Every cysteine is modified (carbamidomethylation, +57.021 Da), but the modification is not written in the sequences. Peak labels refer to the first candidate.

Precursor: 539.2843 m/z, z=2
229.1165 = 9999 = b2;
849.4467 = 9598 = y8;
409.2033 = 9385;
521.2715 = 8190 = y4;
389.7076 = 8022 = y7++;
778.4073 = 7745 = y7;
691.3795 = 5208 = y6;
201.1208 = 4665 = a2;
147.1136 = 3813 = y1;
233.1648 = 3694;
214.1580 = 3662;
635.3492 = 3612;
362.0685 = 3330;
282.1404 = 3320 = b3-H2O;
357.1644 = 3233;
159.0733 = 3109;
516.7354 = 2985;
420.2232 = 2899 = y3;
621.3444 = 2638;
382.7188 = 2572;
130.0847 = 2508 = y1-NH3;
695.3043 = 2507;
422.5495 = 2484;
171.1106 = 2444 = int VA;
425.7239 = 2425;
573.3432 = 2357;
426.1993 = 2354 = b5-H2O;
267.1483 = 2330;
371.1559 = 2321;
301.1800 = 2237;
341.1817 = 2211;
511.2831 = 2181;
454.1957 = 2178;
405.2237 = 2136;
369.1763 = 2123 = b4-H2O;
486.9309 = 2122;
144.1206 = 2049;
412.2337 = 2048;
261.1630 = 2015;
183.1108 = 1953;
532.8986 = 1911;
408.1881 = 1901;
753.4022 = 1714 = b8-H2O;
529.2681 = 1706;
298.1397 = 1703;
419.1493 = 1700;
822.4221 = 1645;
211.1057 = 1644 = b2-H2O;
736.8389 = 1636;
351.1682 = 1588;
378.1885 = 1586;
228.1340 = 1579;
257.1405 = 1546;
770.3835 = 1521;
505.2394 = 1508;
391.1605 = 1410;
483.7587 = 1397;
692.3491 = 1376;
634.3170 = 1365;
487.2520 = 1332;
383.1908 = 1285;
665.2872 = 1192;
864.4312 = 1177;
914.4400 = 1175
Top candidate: EVASGLTLCK (99%)
Elemental formula: C45H80N12O16S
Mass error: +0.4 ppm
Matched intensity: 42%
Bonds covered: 6 of 9
Species: Homo sapiens
Observed mass: 1076.554 Da
Specificity: one end was not made by the enzyme
Order not fixed by the main ion series: E1-V2, G5-L6, L8-C9

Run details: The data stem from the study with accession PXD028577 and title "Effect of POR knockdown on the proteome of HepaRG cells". The sample originates from Homo sapiens. Sample conditions: strain: HepaRG; material: differentiated HepaRG cells. Digestion enzyme: trypsin. What were the spectra measured on? 6550 iFunnel Q-TOF LC/MS.